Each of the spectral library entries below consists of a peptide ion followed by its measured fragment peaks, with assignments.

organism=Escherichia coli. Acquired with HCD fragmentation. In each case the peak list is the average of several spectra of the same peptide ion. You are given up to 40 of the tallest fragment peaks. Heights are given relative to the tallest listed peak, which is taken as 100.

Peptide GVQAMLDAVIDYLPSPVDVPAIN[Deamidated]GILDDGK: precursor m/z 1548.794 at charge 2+
285.156 [16] "b3"
302.151 [10]
319.162 [15] "y3"
356.194 [19] "b4"
381.214 [8] "int PSPV"
397.210 [8] "int PAIN[Deamidated]"
419.229 [9]
434.189 [15] "y4"
487.234 [11] "b5"
496.239 [13] "int PSPVD"
547.273 [20] "y5"
600.319 [12] "b6"
601.307 [10]
715.346 [8] "b7"
717.379 [60] "y7"
768.373 [9] "b8-H2O"
786.383 [27] "b8"
795.426 [9]
814.400 [8] "y8-H2O"
832.406 [70] "y8"
886.453 [14]
910.454 [12]
945.490 [14] "y9"
991.508 [15]
998.531 [10] "b10"
1095.569 [15]
1113.581 [100]
1212.650 [25] "y12"
1276.627 [10] "b12"
1327.676 [10] "y13"
1356.746 [10]
1389.715 [8] "b13"
1505.775 [9] "y15-H2O"
1523.799 [16] "y15"
1689.868 [10] "y17-H2O"
1707.887 [59] "y17"
1751.974 [25]
1820.972 [9] "y18"
2213.135 [8]
2384.281 [14]
How sure: 0.99

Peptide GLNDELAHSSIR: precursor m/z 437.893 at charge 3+
171.113 [39] "b2"
175.119 [28] "y1"
185.129 [24] "int LA"
201.102 [17]
202.082 [12] "int ND-CO"
202.106 [21]
214.098 [10]
230.077 [56] "int ND"
245.077 [20] "int DE"
252.077 [16]
300.166 [31] "y5^2"
330.060 [9]
335.685 [22] "y6^2"
342.093 [14]
359.120 [54] "int NDE"
375.234 [14] "y3"
380.194 [12]
388.709 [11]
392.227 [19] "y7^2"
410.026 [10]
420.091 [16]
430.242 [25]
447.742 [17] "y8-H2O^2"
456.748 [14] "y8^2"
462.267 [70] "y4"
467.095 [12]
505.255 [9] "y9-H2O^2"
508.314 [9]
514.262 [31] "y9^2"
562.771 [35] "y10-NH3^2"
571.283 [47] "y10^2"
577.312 [25]
599.326 [87] "y5"
607.315 [11]
670.363 [100] "y6"
674.327 [11]
691.352 [98]
777.418 [19]
783.447 [43] "y7"
912.489 [19] "y8"
How sure: 0.99

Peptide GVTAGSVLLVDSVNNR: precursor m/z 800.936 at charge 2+
129.102 [14] "a2"
171.149 [14]
199.144 [23]
232.140 [18]
303.439 [31]
311.171 [15] "b4-H2O"
360.198 [29]
455.225 [13] "b6-H2O"
460.252 [19]
473.290 [21]
544.320 [31]
554.290 [25] "b7-H2O"
572.298 [13] "b7"
589.305 [24] "y5"
615.358 [26]
667.375 [18] "b8-H2O"
685.384 [14] "b8"
686.369 [14]
704.329 [58] "y6"
744.399 [26]
782.377 [60]
783.365 [100]
791.386 [14]
791.914 [26]
803.399 [66] "y7"
835.044 [28]
873.439 [21]
906.429 [32]
906.757 [33]
916.484 [54] "y8"
930.463 [90]
1029.567 [89] "y9"
1085.606 [19]
1086.594 [24]
1087.564 [14]
1128.628 [19] "y10"
1201.593 [19]
1202.572 [16]
1215.652 [17] "y11"
1272.697 [28] "y12"
How sure: 0.99

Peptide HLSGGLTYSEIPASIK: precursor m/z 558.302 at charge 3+
120.081 [7]
129.102 [14] "y1-H2O"
130.086 [7] "y1-NH3"
136.076 [100] "imm(Y)"
147.113 [14] "y1"
159.092 [11]
169.134 [15]
171.113 [17] "int GL"
173.129 [11]
185.165 [6]
197.129 [26] "int LT-H2O"
215.139 [11] "int LT"
217.082 [11] "int SE"
223.156 [10] "a2"
229.119 [7]
237.124 [9]
238.119 [9] "int PAS-H2O"
242.150 [19]
244.166 [14]
251.150 [21] "b2"
256.129 [12] "int PAS"
258.164 [7] "y5^2"
324.677 [8] "b7-H2O^2"
341.219 [7]
347.230 [10] "y3"
351.203 [9]
392.211 [6]
452.225 [19] "b5"
515.320 [80] "y5"
537.316 [9] "a6"
565.310 [29] "b6"
628.404 [21] "y6"
648.347 [34] "b7-H2O"
666.357 [27] "b7"
757.447 [15] "y7"
816.461 [8]
844.479 [33] "y8"
875.489 [25]
1007.542 [8] "y9"
1045.496 [7] "b10"
How sure: 0.99